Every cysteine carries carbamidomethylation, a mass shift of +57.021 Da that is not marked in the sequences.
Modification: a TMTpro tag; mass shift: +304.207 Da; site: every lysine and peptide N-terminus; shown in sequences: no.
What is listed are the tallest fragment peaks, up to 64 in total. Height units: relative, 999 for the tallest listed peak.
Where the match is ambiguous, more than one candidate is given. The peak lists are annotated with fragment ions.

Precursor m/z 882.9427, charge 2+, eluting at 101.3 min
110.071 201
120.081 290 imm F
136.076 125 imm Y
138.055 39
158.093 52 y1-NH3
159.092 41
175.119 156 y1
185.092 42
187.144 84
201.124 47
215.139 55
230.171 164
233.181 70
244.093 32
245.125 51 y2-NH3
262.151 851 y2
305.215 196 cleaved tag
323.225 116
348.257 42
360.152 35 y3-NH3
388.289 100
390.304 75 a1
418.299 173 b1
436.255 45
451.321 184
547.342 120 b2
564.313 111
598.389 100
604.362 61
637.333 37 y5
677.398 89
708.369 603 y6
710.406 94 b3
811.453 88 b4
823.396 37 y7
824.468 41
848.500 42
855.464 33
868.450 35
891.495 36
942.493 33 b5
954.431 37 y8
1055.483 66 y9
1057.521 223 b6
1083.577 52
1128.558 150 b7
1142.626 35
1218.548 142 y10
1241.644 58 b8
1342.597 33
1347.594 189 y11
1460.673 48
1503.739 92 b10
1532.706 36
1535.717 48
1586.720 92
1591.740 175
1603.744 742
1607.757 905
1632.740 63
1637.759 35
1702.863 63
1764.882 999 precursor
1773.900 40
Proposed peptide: LEYTMDALFDSR
Probability: 0.99
Next best: none
Modified residues: only the fixed ones | Chemical formula: C72[13C]7H122N16[15N]2O25S | Error: -0.9 ppm | Share of listed intensity explained: 54% | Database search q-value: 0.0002 | Protein's organism: Rattus norvegicus | Order not fixed by the main ion series: F9-D10

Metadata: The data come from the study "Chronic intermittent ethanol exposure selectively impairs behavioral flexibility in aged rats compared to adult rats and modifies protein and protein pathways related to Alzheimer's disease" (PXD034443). The sample under study is from Rattus norvegicus. Conditions of this sample: material: hippocampus; time: young adult (8 weeks old at start); tmt mix: ethanol gavage and water gavage rats; fraction: 2. The digesting enzyme was trypsin. Instrument | Q Exactive HF.